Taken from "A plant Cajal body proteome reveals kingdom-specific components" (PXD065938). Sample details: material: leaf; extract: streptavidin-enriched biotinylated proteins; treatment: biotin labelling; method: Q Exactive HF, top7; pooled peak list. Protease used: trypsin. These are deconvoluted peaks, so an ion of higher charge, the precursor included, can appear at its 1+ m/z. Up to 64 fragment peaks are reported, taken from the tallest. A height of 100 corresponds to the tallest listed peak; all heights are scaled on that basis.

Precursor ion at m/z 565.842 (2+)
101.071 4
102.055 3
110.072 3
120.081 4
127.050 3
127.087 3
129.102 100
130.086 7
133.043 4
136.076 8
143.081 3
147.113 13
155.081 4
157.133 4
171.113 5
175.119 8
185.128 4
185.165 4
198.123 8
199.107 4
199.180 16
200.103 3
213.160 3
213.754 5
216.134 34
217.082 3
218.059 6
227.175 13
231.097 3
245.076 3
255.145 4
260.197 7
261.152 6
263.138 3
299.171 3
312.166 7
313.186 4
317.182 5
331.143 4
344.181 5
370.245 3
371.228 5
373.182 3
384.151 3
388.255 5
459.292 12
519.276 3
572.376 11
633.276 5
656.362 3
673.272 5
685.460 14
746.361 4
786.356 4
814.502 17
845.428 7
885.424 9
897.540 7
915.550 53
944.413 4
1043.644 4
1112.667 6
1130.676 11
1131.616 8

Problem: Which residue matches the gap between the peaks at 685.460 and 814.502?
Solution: A gap of 129.042 fits glutamate (E), residue mass 129.043.

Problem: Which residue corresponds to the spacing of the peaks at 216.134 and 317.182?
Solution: That is a gap of 101.048, so it matches threonine (T) (residue mass 101.048).

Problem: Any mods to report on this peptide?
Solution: Nope.

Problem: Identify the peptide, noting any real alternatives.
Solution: SKTELLAQLK
Estimated confidence: secure, 99%

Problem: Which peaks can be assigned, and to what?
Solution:
ion	m/z
immonium Q	101.071
immonium E	102.055
y1-18	129.102
y1-17	130.086
y1	147.113
b2-18	198.123
b2-17	199.107
b2	216.134
y2	260.197
b3-18	299.171
internal-LAQ	313.186
b3	317.182
internal-TEL	344.181
y3-18	370.245
y3-17	371.228
y3	388.255
y4	459.292
y5	572.376
y6	685.460
y7	814.502
y8-18	897.540
y8	915.550
y9	1043.644
prec	1130.676